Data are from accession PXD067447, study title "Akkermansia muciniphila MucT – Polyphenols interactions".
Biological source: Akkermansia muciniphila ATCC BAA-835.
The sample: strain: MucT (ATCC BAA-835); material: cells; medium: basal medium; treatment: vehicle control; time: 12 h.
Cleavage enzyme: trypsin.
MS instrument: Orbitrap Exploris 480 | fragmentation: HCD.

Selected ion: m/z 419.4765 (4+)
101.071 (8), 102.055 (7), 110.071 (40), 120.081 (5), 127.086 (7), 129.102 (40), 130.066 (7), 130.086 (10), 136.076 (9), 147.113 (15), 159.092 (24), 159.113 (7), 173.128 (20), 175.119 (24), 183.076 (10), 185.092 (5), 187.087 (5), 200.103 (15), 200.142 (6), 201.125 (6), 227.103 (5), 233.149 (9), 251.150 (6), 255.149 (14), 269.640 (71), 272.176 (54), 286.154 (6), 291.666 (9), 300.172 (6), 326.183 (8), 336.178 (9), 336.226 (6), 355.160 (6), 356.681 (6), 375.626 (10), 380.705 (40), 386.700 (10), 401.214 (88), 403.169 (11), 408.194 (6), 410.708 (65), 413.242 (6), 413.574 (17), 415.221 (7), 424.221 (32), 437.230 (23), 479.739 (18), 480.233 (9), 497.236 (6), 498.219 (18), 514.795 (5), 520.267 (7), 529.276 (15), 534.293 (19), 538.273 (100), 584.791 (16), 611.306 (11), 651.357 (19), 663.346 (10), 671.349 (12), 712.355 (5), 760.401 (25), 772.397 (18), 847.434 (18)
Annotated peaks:
- a1, 101.071
- E immonium, 102.055
- y1-H2O, 129.102
- y1-NH3, 130.086
- y1, 147.113
- b3-NH3++, 185.092
- b6-NH3++, 356.681
- y6++, 380.705
- precursor-NH3++++, 415.221
- y7++, 424.221
- b4-H2O, 497.236
- b4-NH3, 498.219
- b5-NH3, 611.306
- y5, 663.346
- b6-NH3, 712.355
- y6, 760.401
- y7, 847.434
Proposed sequence: QEKEITVSPEQMKK [probable]
Mods: none; Calculated mass: 1673.8658 Da; Explained intensity: 24%; Cleavages seen: 4 of 13; Protein's organism: Akkermansia muciniphila; Measured neutral mass: 1673.877 Da; Order not shown by the fragments: Q1-V7, E10-K13